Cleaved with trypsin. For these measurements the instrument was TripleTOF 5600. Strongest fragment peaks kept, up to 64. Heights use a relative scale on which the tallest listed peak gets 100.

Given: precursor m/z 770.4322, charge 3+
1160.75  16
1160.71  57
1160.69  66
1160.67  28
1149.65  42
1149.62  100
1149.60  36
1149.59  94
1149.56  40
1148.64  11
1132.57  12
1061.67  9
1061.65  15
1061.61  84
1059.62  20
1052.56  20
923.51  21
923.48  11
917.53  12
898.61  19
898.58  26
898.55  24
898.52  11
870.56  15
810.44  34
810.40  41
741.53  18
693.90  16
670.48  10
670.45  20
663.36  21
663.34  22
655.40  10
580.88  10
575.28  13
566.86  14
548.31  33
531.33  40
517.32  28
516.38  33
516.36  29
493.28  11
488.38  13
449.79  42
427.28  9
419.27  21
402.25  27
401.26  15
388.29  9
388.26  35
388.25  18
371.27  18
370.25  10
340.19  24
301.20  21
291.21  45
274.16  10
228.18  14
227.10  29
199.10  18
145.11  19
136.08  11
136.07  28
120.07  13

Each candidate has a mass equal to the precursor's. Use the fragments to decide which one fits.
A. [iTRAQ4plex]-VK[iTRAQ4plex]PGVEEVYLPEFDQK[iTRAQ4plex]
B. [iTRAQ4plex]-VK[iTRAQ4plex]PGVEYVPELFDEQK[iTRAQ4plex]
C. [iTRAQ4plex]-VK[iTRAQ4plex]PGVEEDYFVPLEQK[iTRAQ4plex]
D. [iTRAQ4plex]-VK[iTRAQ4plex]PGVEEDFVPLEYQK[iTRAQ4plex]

(B)

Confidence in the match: 99%
Fragment matches:
291.21  y1
419.27  y2
548.31  y3
663.34  y4
810.40  y5
923.48  y6
1149.59  y8
516.38  b2
670.45  b4
898.55  b6
449.79  b6^2
1061.61  b7
531.33  b7^2
1160.69  b8
693.90  b10^2
401.26  y2-H2O
402.25  y2-NH3
1132.57  y8-NH3
488.38  a2
870.56  a6
340.19  internal-PEL
136.08  imm Y